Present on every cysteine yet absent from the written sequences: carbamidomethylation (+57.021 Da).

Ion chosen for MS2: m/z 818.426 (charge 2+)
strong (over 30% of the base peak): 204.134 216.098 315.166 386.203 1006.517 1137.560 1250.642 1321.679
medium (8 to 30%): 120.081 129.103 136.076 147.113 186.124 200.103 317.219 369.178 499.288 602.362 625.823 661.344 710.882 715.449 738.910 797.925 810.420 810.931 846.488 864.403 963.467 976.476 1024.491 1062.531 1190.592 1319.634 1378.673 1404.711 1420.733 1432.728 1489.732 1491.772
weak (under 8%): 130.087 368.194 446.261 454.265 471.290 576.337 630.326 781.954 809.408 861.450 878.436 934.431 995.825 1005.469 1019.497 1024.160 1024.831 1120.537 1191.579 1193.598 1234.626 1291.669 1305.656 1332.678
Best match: TNVALMCMLREIGK [0.99]
Modified residues: only the fixed ones; Molecular formula: C68H122N20O20S3; Share of listed intensity explained: 70%; Organism: Homo sapiens; Precursor neutral mass: 1634.837 Da
Assigned peaks:
- 147.113: y1
- 204.134: y2
- 317.219: y3
- 446.261: y4
- 602.362: y5
- 715.449: y6
- 846.488: y7
- 1006.517: y8
- 1137.560: y9
- 1250.642: y10
- 625.823: y10++
- 1321.679: y11
- 661.344: y11++
- 710.882: y12++
- 216.098: b2
- 315.166: b3
- 386.203: b4
- 499.288: b5
- 630.326: b6
- 1190.592: b10
- 1319.634: b11
- 1489.732: b13
- 129.103: y1-H2O
- 130.087: y1-NH3
- 186.124: y2-H2O
- 1120.537: y9-NH3
- 368.194: b4-H2O
- 369.178: b4-NH3
- 471.290: a5

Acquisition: Organism(s): Homo sapiens. Proteolysis: trypsin. The experiment used HCD for fragmentation.